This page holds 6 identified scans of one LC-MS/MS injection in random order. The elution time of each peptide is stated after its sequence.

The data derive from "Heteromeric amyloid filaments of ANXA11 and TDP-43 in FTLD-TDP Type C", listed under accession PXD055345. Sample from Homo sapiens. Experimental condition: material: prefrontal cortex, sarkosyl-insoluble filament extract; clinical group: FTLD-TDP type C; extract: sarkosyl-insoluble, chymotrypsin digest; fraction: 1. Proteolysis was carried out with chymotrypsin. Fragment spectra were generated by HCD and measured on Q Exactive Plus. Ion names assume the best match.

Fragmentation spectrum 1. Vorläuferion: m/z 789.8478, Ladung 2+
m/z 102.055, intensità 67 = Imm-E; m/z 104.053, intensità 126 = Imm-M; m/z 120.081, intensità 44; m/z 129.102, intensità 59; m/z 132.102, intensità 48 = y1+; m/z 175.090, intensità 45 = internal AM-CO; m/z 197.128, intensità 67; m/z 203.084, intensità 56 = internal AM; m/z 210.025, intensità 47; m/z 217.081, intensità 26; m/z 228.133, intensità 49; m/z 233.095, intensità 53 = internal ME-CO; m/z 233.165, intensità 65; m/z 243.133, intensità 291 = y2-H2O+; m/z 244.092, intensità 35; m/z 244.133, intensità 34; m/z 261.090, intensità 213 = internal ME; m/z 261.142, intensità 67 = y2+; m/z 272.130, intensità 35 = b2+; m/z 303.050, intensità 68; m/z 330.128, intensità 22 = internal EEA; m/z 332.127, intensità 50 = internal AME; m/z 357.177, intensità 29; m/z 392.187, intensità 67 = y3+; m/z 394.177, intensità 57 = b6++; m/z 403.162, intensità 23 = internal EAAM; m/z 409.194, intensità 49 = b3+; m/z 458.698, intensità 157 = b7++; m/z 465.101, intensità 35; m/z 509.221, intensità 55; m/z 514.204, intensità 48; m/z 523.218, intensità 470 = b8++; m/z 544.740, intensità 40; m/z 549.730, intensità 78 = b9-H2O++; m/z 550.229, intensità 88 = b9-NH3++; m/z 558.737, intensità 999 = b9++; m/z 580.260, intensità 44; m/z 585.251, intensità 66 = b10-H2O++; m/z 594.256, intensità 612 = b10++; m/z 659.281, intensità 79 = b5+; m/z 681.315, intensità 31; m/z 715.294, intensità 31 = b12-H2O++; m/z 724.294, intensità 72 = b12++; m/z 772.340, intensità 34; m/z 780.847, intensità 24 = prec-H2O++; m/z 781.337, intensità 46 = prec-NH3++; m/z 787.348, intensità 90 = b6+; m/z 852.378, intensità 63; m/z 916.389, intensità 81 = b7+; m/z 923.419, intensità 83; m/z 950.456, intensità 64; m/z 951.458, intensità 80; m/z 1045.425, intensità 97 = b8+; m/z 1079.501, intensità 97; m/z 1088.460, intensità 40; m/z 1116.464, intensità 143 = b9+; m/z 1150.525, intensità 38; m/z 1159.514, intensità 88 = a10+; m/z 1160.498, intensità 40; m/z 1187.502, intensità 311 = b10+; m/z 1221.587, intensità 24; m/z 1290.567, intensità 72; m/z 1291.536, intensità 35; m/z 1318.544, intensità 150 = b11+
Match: RDHSYQEEAAMEL
Match probability: 99%
Retention time: 56.6 min

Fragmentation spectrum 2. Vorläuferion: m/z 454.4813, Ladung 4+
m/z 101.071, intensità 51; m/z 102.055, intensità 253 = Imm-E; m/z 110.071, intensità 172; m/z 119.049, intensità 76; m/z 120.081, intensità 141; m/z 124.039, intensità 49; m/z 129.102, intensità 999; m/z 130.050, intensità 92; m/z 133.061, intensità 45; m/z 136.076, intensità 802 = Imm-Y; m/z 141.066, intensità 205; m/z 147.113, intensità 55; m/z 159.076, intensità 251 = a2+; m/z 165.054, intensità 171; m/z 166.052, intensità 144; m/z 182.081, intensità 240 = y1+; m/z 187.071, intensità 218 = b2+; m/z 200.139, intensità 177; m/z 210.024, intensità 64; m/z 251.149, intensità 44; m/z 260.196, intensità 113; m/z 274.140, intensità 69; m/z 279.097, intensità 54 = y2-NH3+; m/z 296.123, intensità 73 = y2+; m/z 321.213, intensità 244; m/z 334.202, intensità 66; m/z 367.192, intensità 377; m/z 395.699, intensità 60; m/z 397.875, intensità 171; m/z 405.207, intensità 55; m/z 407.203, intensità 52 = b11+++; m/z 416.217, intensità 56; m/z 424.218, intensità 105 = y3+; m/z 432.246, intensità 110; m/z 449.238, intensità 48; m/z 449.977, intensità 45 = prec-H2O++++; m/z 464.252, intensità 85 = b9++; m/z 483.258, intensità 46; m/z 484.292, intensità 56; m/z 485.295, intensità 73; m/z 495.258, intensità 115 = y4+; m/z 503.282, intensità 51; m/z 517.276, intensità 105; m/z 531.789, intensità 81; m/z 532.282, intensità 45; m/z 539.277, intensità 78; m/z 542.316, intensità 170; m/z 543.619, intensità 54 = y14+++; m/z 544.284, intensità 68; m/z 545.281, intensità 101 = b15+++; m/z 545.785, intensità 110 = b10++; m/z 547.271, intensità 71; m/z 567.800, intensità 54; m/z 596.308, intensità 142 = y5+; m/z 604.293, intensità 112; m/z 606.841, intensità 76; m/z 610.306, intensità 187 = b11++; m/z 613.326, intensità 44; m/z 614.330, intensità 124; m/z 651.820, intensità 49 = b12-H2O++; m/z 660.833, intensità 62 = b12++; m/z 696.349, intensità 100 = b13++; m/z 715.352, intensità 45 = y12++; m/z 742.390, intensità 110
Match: GEAKKAARDYETAKNY
Match probability: 99%
Retention time: 15.6 min

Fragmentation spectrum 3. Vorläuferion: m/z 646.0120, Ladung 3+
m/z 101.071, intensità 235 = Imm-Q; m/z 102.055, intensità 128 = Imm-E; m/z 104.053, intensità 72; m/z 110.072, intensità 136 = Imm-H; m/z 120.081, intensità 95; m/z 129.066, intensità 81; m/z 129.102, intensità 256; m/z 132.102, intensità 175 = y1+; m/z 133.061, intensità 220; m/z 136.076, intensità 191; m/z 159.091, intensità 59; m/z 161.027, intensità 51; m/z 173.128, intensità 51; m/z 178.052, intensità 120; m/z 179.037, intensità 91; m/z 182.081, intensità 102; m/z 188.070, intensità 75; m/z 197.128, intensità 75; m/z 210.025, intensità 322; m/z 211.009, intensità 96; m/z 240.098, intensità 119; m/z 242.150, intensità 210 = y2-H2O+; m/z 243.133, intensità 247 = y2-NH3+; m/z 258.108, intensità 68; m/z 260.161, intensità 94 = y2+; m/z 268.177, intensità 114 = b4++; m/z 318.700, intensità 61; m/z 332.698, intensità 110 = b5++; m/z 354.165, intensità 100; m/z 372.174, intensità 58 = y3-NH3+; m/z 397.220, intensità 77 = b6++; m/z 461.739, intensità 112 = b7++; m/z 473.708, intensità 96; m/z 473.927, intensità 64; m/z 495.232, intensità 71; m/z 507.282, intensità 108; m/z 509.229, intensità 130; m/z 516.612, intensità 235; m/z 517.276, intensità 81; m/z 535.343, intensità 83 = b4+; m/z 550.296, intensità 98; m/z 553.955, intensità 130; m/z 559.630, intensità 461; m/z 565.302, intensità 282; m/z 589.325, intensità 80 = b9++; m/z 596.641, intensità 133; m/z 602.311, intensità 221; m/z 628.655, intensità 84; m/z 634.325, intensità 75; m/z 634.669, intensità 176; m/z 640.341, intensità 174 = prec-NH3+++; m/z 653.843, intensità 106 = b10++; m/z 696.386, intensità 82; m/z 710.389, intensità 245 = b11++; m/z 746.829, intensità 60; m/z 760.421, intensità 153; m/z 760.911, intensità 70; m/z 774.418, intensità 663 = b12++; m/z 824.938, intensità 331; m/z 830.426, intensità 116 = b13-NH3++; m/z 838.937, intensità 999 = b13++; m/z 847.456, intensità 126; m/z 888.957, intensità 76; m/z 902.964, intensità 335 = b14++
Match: RKIHEEEVRELQEQL
Match probability: 99%
Retention time: 52.3 min

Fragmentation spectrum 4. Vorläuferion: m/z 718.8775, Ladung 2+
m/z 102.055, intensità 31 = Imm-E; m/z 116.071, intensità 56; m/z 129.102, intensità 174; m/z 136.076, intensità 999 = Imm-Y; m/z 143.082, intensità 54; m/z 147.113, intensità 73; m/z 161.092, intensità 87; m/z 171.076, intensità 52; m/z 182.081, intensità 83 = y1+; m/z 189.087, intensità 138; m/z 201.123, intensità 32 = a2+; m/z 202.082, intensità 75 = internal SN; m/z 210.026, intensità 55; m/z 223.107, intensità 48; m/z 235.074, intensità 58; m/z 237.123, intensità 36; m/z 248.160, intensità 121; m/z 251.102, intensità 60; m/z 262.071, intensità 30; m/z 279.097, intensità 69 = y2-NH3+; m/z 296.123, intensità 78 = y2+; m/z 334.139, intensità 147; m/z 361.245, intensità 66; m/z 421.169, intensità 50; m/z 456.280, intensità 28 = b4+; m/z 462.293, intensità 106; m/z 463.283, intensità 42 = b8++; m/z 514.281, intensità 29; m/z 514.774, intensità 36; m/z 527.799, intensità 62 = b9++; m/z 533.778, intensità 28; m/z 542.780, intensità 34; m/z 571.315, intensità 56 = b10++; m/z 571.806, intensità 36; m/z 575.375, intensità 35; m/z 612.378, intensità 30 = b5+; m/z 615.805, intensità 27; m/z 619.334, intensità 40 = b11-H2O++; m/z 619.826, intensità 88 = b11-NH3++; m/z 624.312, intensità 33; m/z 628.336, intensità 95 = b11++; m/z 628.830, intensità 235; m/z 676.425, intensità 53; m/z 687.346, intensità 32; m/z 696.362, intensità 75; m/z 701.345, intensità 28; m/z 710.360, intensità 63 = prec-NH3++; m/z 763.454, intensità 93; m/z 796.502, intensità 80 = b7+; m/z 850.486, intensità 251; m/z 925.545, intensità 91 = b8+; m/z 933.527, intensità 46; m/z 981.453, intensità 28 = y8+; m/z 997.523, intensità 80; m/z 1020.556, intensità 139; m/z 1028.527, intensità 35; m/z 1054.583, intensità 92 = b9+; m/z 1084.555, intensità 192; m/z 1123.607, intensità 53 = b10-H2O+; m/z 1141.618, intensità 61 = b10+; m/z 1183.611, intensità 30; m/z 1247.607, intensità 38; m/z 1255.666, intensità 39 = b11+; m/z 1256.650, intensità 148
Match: LDKVRALEESNY
Match probability: 90%
Retention time: 48.0 min

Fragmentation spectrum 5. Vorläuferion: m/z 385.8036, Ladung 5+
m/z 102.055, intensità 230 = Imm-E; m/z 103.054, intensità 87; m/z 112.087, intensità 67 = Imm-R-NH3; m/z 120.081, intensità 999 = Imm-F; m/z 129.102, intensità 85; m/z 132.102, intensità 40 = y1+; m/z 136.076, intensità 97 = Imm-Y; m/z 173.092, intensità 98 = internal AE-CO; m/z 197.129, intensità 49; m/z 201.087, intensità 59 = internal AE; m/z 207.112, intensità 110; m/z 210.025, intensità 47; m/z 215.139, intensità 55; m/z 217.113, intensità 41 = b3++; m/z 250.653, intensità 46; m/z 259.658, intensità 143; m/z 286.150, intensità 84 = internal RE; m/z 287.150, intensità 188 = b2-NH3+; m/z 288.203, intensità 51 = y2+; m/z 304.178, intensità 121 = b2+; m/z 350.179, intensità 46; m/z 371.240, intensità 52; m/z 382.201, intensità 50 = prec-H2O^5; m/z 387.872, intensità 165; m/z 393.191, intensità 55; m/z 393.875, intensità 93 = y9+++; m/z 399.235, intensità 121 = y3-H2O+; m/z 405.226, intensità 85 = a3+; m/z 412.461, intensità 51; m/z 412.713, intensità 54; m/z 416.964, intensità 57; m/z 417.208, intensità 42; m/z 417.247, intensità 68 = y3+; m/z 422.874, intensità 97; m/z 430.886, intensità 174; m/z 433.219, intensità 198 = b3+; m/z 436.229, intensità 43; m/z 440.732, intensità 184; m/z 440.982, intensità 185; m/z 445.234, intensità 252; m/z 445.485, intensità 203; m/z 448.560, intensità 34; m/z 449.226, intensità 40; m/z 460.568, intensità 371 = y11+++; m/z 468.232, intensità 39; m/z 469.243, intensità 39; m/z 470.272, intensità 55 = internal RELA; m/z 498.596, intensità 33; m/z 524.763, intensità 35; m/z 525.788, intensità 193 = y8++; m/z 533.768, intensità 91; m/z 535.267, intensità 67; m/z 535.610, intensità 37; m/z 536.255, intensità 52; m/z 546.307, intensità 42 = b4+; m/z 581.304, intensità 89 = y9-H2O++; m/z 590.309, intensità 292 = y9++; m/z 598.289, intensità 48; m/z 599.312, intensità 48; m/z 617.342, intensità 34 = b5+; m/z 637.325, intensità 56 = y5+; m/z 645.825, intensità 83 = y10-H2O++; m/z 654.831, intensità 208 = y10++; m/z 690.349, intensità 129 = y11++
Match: FRELAEEKREGYERL
Match probability: 99%
Retention time: 42.2 min

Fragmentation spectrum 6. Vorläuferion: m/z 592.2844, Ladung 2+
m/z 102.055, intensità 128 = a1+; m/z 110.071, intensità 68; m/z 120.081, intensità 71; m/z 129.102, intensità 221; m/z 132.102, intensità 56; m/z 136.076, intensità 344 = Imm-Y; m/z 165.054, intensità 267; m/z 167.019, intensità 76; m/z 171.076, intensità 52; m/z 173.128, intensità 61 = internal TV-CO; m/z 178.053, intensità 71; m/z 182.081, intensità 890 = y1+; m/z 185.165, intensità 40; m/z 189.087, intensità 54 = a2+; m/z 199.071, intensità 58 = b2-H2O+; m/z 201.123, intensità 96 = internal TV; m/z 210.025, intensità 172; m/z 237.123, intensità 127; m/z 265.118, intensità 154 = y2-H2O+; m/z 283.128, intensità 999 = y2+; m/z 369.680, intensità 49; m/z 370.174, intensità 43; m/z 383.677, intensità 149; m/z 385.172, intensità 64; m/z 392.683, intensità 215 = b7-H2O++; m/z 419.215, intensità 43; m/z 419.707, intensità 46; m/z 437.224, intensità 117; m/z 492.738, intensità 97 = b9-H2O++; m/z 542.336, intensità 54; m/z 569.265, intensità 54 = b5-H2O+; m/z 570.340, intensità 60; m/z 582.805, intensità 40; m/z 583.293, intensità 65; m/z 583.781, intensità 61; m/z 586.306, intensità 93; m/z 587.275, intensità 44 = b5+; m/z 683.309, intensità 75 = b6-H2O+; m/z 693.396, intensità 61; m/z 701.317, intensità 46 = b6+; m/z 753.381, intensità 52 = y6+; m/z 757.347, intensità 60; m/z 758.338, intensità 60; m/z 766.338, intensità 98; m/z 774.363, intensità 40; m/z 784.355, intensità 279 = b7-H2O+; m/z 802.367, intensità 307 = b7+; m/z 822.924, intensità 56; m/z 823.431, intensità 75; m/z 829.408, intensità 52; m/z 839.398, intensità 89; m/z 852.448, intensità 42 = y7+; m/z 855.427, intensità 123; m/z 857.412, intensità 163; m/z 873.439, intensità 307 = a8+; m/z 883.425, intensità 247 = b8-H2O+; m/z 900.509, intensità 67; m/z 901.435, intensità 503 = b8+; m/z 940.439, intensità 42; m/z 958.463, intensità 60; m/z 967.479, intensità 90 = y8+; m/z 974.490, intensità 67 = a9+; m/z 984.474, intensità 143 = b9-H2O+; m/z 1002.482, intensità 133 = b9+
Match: ESDVRNTVTY
Match probability: 99%
Retention time: 33.4 min